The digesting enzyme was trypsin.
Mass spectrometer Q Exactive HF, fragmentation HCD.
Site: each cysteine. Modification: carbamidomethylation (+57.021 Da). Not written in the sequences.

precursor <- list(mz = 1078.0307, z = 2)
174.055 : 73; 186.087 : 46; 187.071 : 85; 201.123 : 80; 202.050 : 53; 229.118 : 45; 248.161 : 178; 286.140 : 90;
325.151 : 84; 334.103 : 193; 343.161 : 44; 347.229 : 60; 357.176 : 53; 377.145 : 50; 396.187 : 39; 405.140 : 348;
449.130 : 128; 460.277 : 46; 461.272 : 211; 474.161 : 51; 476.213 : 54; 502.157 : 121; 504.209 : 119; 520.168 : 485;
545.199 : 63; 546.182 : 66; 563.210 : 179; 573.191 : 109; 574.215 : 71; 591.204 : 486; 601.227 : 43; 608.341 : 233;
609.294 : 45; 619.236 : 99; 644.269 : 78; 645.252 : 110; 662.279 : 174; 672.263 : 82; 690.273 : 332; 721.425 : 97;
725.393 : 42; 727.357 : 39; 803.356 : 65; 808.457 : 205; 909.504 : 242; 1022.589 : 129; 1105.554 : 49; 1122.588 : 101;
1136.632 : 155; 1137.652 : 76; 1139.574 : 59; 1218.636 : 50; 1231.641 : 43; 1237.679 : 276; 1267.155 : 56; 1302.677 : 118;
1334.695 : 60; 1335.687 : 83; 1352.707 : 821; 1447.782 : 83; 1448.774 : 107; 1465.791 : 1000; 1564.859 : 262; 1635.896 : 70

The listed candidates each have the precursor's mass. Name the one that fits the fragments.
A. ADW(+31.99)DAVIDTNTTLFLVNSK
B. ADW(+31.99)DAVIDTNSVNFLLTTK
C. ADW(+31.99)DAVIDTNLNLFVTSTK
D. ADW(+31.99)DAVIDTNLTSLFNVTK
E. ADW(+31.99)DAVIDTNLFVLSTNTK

The answer is D.

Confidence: 0.90
Ions assigned:
b2: 187.071
SL internal: 201.123
ID internal: 229.118
y2: 248.161
DAV internal: 286.140
DW(+31.99) internal: 334.103
y3: 347.229
a3: 377.145
b3: 405.140
DW(+31.99)D internal: 449.130
y4: 461.272
b4-H2O: 502.157
W(+31.99)DAV internal: 504.209
b4: 520.168
a5: 563.210
b5-H2O: 573.191
b5: 591.204
y5: 608.341
a6: 662.279
b6-H2O: 672.263
b6: 690.273
y6: 721.425
b7: 803.356
y7: 808.457
y8: 909.504
y9: 1022.589
y10: 1136.632
y11: 1237.679
y12-H2O: 1334.695
y12-NH3: 1335.687
y12: 1352.707
y13-H2O: 1447.782
y13-NH3: 1448.774
y13: 1465.791
y14: 1564.859
y15: 1635.896